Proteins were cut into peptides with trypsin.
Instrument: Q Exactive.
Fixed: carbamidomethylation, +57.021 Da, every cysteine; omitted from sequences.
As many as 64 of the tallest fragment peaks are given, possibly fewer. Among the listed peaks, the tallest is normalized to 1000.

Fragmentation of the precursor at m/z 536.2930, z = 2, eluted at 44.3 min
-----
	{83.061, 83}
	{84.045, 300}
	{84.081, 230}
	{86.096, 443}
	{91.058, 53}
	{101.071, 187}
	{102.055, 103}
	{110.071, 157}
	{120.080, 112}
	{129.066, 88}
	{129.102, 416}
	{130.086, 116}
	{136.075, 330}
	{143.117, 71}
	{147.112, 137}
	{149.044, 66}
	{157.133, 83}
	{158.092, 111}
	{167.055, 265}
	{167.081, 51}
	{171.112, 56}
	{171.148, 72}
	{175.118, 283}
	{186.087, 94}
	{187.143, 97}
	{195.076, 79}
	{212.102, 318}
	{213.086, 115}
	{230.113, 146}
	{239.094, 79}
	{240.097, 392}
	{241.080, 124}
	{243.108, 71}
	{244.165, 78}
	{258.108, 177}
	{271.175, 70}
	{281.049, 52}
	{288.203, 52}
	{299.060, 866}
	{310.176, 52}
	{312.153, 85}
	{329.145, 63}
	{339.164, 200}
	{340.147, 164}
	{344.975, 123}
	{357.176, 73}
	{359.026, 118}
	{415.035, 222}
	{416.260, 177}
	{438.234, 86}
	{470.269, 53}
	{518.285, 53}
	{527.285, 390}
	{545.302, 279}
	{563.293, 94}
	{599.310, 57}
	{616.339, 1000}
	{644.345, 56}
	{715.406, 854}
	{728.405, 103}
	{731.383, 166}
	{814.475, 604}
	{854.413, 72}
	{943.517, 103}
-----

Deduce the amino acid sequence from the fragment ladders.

The precursor appears at m/z 536.2930 with charge 2+; its neutral mass is 1070.571 Da.

Take water plus a proton (19.018) as the start and read the y series from the C-terminus:
y1 175.118: +156.100 = R
y2 288.203: +113.085 = L/I
y3 416.260: +128.057 = Q
y4 545.302: +129.042 = E
y5 616.339: +71.037 = A
y6 715.406: +99.067 = V
y7 814.475: +99.069 = V
y8 943.517: +129.042 = E
How far from the last y ion to MH+? 128.06 = Q

b ions, from the N-terminus, starting at a proton (1.007):
b2 258.108: +257.101 = a gap consistent with A + W, or C(+57.02) + P, or E + Q
b3 357.176: +99.068 = V
b5 527.285: +170.109 = a gap consistent with A + V, or G + L/I

Assigned peptide QEVVAEQLR, theoretical mass 1070.572 Da. The mass differences alone cannot distinguish L from I.

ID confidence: almost certain
Fragment matches: 175.118 [y1] | 288.203 [y2] | 416.260 [y3] | 545.302 [y4] | 616.339 [y5] | 715.406 [y6] | 814.475 [y7] | 943.517 [y8] | 258.108 [b2] | 357.176 [b3] | 527.285 [b5] | 158.092 [y1-NH3] | 271.175 [y2-NH3] | 599.310 [y5-NH3] | 240.097 [b2-H2O] | 241.080 [b2-NH3] | 339.164 [b3-H2O] | 340.147 [b3-NH3] | 438.234 [b4-H2O] | 101.071 [a1] | 230.113 [a2] | 143.117 [int(VA-CO)] | 171.112 [int(VA)] | 329.145 [int(AEQ)] | 84.045 [Imm-E-H2O] | 86.096 [Imm-L/I] | 102.055 [Imm-E]